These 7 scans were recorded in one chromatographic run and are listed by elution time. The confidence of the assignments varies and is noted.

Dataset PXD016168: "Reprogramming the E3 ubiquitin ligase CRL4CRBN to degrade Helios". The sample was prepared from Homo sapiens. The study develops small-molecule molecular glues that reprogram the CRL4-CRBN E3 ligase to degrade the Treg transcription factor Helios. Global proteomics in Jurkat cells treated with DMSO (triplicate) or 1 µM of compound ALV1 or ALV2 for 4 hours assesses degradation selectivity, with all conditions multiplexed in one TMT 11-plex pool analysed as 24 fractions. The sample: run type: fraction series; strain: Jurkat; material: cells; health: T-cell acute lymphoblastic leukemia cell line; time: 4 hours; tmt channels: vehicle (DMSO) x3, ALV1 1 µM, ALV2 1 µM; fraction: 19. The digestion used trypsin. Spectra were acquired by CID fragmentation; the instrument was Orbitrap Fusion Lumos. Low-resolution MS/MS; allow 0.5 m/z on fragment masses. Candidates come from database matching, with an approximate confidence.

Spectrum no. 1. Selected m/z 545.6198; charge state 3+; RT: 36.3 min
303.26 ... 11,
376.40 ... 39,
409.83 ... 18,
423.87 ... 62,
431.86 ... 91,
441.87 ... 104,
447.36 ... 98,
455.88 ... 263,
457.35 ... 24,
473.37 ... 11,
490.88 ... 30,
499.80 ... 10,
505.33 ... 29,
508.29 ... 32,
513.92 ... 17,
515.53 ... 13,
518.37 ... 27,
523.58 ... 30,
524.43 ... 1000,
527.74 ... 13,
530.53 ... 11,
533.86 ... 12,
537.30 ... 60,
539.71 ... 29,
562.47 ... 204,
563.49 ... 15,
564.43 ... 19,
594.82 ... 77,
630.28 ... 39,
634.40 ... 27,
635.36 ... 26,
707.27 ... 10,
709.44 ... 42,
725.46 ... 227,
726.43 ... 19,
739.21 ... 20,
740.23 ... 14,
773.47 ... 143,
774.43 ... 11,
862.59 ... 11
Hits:
#1 (+229.16)-MM(+15.99)PPAHYDAK(+229.16) [fair]
#2 (+229.16)-M(+15.99)MPPAHYDAK(+229.16) [speculative]
Protein match: Annexin A6 (ANXA6, P08133); Organism: Homo sapiens; Observed mass: 1633.838 Da
Fragment assignments under the best match: 376.40 y1, 447.36 y2, 562.47 y3, 725.46 y4, 431.86 y5++, 508.29 b2, 773.47 b5, 455.88 b6++, 537.30 b7++, 594.82 b8++, 630.28 b9++, 539.71 precursor-H2O+++, 563.49 y3 isotope, 726.43 y4 isotope, 774.43 b5 isotope

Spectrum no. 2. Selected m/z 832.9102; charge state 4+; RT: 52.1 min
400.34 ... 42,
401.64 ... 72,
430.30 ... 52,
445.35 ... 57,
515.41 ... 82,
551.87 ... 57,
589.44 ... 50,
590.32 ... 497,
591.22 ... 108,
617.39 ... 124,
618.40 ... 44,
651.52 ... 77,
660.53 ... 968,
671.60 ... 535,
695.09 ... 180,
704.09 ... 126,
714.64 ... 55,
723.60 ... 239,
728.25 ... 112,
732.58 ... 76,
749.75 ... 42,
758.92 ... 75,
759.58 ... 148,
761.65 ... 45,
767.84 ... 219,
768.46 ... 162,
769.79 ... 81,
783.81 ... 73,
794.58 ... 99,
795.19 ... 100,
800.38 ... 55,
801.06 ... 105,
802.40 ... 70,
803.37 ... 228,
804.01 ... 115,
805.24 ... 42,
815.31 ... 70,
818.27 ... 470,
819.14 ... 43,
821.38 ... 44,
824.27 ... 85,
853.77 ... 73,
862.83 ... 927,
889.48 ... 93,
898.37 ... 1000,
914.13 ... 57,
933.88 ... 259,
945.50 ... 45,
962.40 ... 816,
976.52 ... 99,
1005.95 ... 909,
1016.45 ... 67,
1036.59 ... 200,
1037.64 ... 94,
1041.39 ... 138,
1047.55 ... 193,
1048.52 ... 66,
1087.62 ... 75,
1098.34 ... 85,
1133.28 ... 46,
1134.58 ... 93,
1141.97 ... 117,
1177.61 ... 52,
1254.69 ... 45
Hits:
#1 (+229.16)-EAC(+57.02)PN(+0.98)SSASNASGAAAPTLPAHPSTLTHPQR [good]
Calculated mass: 3327.6105 Da; Precursor error: +0.4 ppm; Intensity explained: 68%; Protein match: Tyrosine-protein kinase ZAP-70 (ZAP70, P43403); Organism: Homo sapiens; Observed mass: 3327.612 Da
Fragment assignments: 400.34 y3, 1036.59 y9, 671.60 y12++, 728.25 y13++, 862.83 y16++, 898.37 y17++, 933.88 y18++, 962.40 y19++, 1005.95 y20++, 1041.39 y21++, 1098.34 y22++, 1141.97 y23++, 430.30 b2, 590.32 b3, 802.40 b5, 889.48 b6, 976.52 b7, 1047.55 b8, 1134.58 b9, 660.53 b11++, 803.37 b15++, 794.58 b15-H2O++, 591.22 b3 isotope, 1037.64 y9 isotope, 1048.52 b8 isotope

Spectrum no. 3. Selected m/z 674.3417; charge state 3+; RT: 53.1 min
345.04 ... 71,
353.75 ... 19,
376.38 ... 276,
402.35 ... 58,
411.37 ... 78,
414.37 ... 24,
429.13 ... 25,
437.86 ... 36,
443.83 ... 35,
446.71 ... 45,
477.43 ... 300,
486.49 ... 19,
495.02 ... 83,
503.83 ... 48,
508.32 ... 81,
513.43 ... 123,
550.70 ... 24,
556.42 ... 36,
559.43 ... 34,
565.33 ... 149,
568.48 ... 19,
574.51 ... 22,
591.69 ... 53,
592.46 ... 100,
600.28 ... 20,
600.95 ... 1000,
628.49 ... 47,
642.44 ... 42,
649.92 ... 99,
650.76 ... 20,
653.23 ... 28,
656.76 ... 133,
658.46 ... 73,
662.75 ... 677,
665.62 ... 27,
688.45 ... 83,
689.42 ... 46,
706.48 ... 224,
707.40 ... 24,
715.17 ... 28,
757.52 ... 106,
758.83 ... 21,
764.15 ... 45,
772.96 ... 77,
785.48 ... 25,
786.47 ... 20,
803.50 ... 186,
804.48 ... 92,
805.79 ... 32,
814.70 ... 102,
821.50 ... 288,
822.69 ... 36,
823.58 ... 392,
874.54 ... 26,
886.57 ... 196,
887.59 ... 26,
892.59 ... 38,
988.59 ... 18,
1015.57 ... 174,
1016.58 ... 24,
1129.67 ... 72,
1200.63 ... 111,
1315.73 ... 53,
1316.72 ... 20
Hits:
#1 (+229.16)-LAVDEEENADNN(+0.98)TK(+229.16) [good]
#2 (+229.16)-LAVDEEENADN(+0.98)NTK(+229.16) [speculative]
Calculated mass: 2020.0002 Da; Precursor error: +1.5 ppm; Intensity explained: 72%; Protein match: Transferrin receptor protein 1 (TFRC, P02786); Organism: Homo sapiens; Observed mass: 2020.003 Da
Fragment assignments under the best match: 376.38 y1, 477.43 y2, 592.46 y3, 706.48 y4, 821.50 y5, 411.37 y5++, 892.59 y6, 503.83 y7++, 414.37 b2, 513.43 b3, 628.49 b4, 757.52 b5, 886.57 b6, 1015.57 b7, 508.32 b7++, 1129.67 b8, 565.33 b8++, 1200.63 b9, 600.95 b9++, 1315.73 b10, 658.46 b10++, 772.96 b12++, 823.58 b13++, 574.51 y3-H2O, 803.50 y5-H2O, 874.54 y6-H2O, 988.59 y7-H2O, 495.02 y7-H2O++, 556.42 b8-H2O++, 814.70 b13-H2O++, 688.45 y4-H2O or y10-H2O++, 707.40 y4 isotope, 822.69 y5 isotope, 887.59 b6 isotope, 1016.58 b7 isotope, 1316.72 b10 isotope

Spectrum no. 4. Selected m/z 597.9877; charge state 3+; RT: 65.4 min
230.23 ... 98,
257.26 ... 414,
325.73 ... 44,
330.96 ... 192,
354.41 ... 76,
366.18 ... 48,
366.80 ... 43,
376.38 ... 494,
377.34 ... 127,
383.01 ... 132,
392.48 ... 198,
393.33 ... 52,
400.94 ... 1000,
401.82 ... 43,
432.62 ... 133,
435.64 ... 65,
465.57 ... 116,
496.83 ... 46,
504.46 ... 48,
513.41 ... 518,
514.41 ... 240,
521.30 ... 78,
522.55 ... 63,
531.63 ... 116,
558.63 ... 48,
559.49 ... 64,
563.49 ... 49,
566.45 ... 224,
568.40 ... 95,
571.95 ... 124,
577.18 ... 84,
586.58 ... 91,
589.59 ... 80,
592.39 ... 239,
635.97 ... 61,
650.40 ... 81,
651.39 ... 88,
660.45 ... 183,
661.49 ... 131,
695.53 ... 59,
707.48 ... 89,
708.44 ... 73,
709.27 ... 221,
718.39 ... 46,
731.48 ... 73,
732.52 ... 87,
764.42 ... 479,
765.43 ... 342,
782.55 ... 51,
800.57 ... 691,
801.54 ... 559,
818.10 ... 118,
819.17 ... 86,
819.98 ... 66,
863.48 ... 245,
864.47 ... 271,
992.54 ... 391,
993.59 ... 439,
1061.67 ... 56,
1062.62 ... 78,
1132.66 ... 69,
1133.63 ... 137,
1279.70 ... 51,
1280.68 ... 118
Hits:
#1 (+229.16)-YQEGGVES(-18.01)AFHK(+229.16) [good]
Calculated mass: 1790.9357 Da; Precursor error: +3.1 ppm; Intensity explained: 61%; Protein match: Macrophage-capping protein (CAPG, P40121); Organism: Homo sapiens; Observed mass: 1790.941 Da
Fragment assignments: 376.38 y1, 513.41 y2, 257.26 y2++, 660.45 y3, 330.96 y3++, 731.48 y4, 366.18 y4++, 800.57 y5, 400.94 y5++, 465.57 y6++, 571.95 y9++, 393.33 b1, 521.30 b2, 650.40 b3, 707.48 b4, 764.42 b5, 863.48 b6, 432.62 b6++, 992.54 b7, 496.83 b7++, 1061.67 b8, 531.63 b8++, 1132.66 b9, 1279.70 b10, 709.27 b11++, 782.55 y5-H2O, 592.39 precursor-H2O+++, 377.34 y1 isotope, 514.41 y2 isotope

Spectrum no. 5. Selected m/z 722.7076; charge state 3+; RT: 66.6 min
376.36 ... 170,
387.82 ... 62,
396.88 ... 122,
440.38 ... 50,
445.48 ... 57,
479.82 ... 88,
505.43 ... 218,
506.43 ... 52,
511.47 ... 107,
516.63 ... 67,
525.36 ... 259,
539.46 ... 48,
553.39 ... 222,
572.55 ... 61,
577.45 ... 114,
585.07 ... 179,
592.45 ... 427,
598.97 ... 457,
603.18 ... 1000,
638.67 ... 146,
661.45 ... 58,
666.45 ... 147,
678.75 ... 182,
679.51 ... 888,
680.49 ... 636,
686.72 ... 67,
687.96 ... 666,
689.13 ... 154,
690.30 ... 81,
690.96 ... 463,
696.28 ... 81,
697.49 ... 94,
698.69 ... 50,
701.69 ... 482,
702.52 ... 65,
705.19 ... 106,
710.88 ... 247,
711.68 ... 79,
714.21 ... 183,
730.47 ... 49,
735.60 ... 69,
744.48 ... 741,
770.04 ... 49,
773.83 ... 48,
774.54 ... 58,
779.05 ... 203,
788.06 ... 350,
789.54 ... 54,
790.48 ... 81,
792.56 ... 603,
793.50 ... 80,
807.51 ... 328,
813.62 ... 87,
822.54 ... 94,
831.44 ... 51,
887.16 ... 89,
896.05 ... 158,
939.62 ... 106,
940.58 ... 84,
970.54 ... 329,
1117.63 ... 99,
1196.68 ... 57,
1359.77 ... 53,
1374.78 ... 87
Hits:
#1 (+229.16)-PIHTNPC(+57.02)FYQSSEK(+229.16) [firm]
Calculated mass: 2165.0981 Da; Precursor error: +1.3 ppm; Intensity explained: 56%; Protein match: Aprataxin and PNK-like factor (APLF, Q8IW19); Organism: Homo sapiens; Observed mass: 2165.101 Da
Fragment assignments: 376.36 y1, 505.43 y2, 592.45 y3, 679.51 y4, 807.51 y5, 970.54 y6, 1117.63 y7, 1374.78 y9, 687.96 y9++, 440.38 b2, 577.45 b3, 792.56 b5, 396.88 b5++, 445.48 b6++, 525.36 b7++, 1196.68 b8, 598.97 b8++, 1359.77 b9, 744.48 b10++, 788.06 b11++, 831.44 b12++, 896.05 b13++, 661.45 y4-H2O, 789.54 y5-H2O, 790.48 y5-NH3, 774.54 b5-H2O, 735.60 b10-H2O++, 779.05 b11-H2O++, 822.54 b12-H2O++, 887.16 b13-H2O++, 506.43 y2 isotope, 793.50 b5 isotope

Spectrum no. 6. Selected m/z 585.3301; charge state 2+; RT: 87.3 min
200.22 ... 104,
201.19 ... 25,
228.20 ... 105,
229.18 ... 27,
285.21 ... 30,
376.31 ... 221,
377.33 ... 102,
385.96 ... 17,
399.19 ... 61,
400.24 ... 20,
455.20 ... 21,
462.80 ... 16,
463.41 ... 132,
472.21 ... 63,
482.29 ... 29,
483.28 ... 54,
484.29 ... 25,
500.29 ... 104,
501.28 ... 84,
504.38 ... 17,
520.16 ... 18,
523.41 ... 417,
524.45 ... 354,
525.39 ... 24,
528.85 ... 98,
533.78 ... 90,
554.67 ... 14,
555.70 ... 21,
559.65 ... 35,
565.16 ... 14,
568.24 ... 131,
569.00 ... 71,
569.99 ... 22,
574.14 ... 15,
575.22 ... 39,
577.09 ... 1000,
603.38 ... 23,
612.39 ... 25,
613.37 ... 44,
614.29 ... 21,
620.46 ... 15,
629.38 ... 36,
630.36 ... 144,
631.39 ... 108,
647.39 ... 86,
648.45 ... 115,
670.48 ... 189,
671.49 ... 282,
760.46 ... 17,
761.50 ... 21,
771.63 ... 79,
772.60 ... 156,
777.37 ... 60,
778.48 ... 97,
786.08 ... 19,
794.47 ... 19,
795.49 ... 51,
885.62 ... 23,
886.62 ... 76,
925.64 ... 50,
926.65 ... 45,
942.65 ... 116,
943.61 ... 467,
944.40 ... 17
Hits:
#1 NIGNTFFK(+229.16) [firm]
Calculated mass: 1168.6443 Da; Precursor error: +1.1 ppm; Intensity explained: 32%; Protein match: Peptidyl-prolyl cis-trans isomerase D (PPID, Q08752); Organism: Homo sapiens; Observed mass: 1168.646 Da
Fragment assignments: 376.31 y1, 523.41 y2, 670.48 y3, 771.63 y4, 885.62 y5, 942.65 y6, 228.20 b2, 285.21 b3, 399.19 b4, 500.29 b5, 647.39 b6, 794.47 b7, 925.64 y6-NH3, 482.29 b5-H2O, 483.28 b5-NH3, 629.38 b6-H2O, 630.36 b6-NH3, 777.37 b7-NH3, 200.22 a2, 400.24 b4 isotope

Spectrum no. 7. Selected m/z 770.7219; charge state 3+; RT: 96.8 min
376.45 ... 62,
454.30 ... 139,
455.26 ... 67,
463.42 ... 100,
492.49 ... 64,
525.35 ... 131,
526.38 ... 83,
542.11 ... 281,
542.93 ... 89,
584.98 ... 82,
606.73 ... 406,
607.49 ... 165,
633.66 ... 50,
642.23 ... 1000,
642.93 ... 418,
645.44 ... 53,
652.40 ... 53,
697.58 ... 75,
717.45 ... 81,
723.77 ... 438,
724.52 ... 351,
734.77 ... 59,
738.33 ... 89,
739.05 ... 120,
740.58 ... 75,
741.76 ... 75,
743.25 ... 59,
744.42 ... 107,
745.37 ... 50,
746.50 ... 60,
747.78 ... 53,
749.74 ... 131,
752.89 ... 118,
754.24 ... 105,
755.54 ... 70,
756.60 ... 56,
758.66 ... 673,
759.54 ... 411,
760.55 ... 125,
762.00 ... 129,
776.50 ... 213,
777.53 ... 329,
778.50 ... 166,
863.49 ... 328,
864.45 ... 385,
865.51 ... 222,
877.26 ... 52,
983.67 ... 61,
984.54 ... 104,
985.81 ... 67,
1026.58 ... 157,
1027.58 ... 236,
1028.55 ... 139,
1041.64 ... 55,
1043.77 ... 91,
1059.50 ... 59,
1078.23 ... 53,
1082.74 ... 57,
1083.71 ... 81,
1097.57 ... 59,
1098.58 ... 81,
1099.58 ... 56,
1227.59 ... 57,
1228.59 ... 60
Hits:
#1 (+229.16)-SAQELPQVEAYSPSAC(+57.02)SVR with an M+2 precursor [good]
Calculated mass: 2307.1368 Da; Intensity explained: 42%; Protein match: Nuclear factor of activated T-cells, cytoplasmic 4 (NFATC4, Q14934); Organism: Homo sapiens; Observed mass: 2309.144 Da (M+2 peak)
Fragment assignments: 776.50 y7, 863.49 y8, 1026.58 y9, 1097.57 y10, 645.44 b4, 758.66 b5, 983.67 b7, 1082.74 b8, 542.11 b8++, 606.73 b9++, 642.23 b10++, 723.77 b11++, 740.58 b5-H2O, 759.54 b5 isotope